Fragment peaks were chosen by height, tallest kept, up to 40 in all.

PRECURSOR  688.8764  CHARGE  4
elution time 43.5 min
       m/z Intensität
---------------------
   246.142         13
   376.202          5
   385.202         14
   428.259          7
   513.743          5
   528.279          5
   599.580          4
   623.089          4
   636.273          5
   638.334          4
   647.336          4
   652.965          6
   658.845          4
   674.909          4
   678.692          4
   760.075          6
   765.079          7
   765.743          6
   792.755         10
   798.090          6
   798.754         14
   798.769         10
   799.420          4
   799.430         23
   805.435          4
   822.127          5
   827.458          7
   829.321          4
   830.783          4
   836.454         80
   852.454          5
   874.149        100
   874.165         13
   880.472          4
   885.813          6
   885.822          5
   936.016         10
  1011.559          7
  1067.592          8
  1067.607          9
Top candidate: VMEKPSPLLVGREFVRQYYTLLN
Conf.: 90%
Close rivals: none found
Mods: none
Elemental formula: C127H202N32O34S
Theoretical neutral mass: 2751.4782 Da
Precursor error: -0.6 ppm
Bond coverage: 7 of 22
What each peak is: y2 at 246.142, b7++ at 385.202, y10++ at 658.845, b19+++ at 765.079, b20+++ at 798.754, b21+++ at 836.454, b22+++ at 874.149, y15++ at 936.016

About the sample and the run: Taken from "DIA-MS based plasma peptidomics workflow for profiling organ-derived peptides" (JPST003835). The specimen is from Mus musculus. Conditions of this sample: material: cerebellum; extract: endogenous peptide extract. Note that the peptides were measured with no protease digestion. Instrument for these spectra: timsTOF HT.